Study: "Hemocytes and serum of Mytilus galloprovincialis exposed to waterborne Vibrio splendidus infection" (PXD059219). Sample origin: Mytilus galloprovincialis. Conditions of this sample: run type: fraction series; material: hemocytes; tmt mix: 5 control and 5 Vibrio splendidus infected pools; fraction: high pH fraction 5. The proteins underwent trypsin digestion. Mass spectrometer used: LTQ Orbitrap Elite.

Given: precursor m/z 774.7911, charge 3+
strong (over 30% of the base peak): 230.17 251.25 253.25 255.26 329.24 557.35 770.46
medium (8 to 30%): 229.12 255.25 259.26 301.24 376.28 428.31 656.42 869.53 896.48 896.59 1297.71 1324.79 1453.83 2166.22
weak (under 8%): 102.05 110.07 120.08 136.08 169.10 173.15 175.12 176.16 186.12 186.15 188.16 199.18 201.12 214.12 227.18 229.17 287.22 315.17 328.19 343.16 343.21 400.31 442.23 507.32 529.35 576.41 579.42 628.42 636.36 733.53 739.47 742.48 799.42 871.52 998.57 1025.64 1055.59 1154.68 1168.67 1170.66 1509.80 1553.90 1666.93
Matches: {"[TMT6plex]-VVEVNVEGLEEYK[TMT6plex]K[TMT6plex]": "very strong"}
PTMs: a TMT 6/10/11-plex tag on the N-terminus, a TMT 6/10/11-plex tag on K13 and a TMT 6/10/11-plex tag on K14; Chemical formula: C97[13C]12H179N20[15N]3O31; Error: +2.7 ppm; Intensity explained: 48%; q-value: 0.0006; Protein's organism: Mytilus galloprovincialis
Labelled peaks: 102.05 imm(E), 136.08 imm(Y), 230.17 tag ion, 301.24 a1, 328.19 internal VEV, 329.24 b1, 343.16 internal EVN, 376.28 y1, 400.31 a2, 428.31 b2, 442.23 internal VEVN, 529.35 a3, 557.35 b3, 628.42 a4, 656.42 b4, 733.53 y2, 770.46 b5, 869.53 b6, 896.59 y3, 998.57 b7, 1025.64 y4, 1055.59 b8, 1154.68 y5, 1168.67 b9, 1297.71 b10, 1324.79 y7, 1453.83 y8, 1666.93 y10